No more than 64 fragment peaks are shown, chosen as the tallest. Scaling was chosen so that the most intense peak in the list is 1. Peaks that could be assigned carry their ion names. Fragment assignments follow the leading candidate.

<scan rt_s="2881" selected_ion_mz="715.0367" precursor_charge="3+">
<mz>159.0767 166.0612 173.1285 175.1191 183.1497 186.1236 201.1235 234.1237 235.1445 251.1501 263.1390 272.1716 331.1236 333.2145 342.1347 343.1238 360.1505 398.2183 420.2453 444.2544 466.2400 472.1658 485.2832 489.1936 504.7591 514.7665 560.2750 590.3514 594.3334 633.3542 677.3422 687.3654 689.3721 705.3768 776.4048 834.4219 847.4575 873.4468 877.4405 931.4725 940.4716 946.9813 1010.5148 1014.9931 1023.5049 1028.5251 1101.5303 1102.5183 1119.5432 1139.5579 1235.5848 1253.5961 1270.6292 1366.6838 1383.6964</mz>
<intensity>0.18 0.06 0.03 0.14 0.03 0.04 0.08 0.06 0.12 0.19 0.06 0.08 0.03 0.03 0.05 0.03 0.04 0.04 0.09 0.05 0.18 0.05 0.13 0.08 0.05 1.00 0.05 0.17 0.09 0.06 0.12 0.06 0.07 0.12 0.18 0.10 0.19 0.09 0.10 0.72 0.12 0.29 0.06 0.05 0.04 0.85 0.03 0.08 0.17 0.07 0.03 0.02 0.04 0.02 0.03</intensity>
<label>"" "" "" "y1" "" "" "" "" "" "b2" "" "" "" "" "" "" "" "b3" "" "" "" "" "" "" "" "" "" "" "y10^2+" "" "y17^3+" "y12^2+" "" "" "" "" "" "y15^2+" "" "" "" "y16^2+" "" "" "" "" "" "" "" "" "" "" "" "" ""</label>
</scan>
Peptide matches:
* LHFEKDADSSDRIIIPMR (prob. 90%)
Modifications: none | Formula: C93H151N27O29S | Calculated mass: 2142.0892 Da | From protein: Abasic site processing protein HMCES (Hmces, Q8R1M0) | Precursor neutral mass: 2142.088 Da

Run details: This sample is of Mus musculus origin. Nuclear extracts from 50 million cells, sonication and Benzonase digestion, overnight GFP-trap magnetic agarose immunoprecipitation, five washes. The proteins underwent trypsin digestion. Mass spectrometer Q Exactive HF-X, fragmentation HCD.